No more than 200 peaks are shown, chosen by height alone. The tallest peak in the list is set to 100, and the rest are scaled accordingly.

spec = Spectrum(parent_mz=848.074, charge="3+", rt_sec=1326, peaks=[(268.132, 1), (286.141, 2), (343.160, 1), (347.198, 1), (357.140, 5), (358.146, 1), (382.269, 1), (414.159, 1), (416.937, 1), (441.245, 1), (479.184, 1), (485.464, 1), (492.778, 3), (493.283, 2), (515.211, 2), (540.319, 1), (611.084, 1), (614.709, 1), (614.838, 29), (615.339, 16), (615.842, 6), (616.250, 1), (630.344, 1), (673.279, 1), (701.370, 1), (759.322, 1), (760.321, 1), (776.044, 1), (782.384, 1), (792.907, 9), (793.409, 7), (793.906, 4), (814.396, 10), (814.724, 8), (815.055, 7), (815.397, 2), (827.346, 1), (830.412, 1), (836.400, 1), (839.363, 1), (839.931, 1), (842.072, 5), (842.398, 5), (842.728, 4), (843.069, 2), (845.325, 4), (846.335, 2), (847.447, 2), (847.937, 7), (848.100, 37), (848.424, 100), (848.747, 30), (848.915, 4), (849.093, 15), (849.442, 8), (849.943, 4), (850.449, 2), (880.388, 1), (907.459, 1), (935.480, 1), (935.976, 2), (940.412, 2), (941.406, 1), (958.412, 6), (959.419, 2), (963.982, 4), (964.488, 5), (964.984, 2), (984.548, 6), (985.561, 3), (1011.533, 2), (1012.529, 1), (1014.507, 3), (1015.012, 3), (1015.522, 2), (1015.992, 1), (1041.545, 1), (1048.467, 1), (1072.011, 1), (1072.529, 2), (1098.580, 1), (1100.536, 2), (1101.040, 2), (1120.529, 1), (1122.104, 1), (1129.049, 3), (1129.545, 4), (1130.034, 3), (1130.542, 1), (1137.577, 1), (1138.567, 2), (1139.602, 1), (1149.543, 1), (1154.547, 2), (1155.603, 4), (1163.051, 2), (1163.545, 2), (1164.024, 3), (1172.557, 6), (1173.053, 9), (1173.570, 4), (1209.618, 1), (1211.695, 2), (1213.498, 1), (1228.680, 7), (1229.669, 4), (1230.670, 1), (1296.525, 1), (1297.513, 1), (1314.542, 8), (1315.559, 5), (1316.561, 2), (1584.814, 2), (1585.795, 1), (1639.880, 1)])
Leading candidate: TPSGGDTGGDLPSGDPFPTRPSVEAK (0.99)
Formula: C108H168N30O41
Monoisotopic mass: 2541.1983 Da
Explained intensity: 43%
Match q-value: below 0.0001
Species: Myxococcus xanthus
Precursor neutral mass: 2541.200 Da
Matched peaks: 614.84 y11 2+, 615.34 y11 2+ M+1, 814.40 y25 3+, 792.91 y15 2+, 1173.05 y24 2+ M+1, 814.72 y25 3+ M+1, 1314.54 b15, 793.41 y15 2+ M+1, 815.06 y25 3+ M+2, 1228.68 y11, 1172.56 y24 2+, 615.84 y11 2+ M+2, 958.41 b11, 984.55 y9, 964.49 y19 2+ M+1, 842.07 prec-H2O 3+, 357.14 internal-PSGD, 845.33 b10, 963.98 y19 2+, 793.91 y15 2+ M+2, 1129.55 y23 2+ M+1, 1014.51 y20 2+, 1164.02 y24-NH3 2+, 1015.01 y20 2+ M+1, 492.78 y9 2+, 1129.05 y23 2+, 1163.05 b24 2+, 959.42 b11 M+1, 515.21 b6, 1015.52 y20 2+ M+2, 940.41 b11-H2O, 1163.55 b24 2+ M+1, 1100.54 y22 2+, 964.98 y19 2+ M+2, 493.28 y9 2+ M+1, 935.98 y18 2+ M+1, 846.34 b10 M+1, 1101.04 y22 2+ M+1, 1584.81 y15, 1154.55 b24-NH3 2+, 286.14 b3, 358.15 internal-PSGD M+1, 616.25 b7, 1072.01 y21 2+, 673.28 b8, 1296.53 b15-H2O, 935.48 y18 2+, 1120.53 y23-NH3 2+, 347.20 y3, 630.34 y6, 343.16 b4, 268.13 b3-H2O, 941.41 b11-H2O M+1

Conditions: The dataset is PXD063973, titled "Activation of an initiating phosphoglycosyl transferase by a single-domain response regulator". The material is from Myxococcus xanthus DK 1622. Conditions of this sample: strain: DK1622 background; material: cells. Enzymatic digestion was performed using trypsin. MS2 spectra: HCD, acquired on Orbitrap Exploris 480.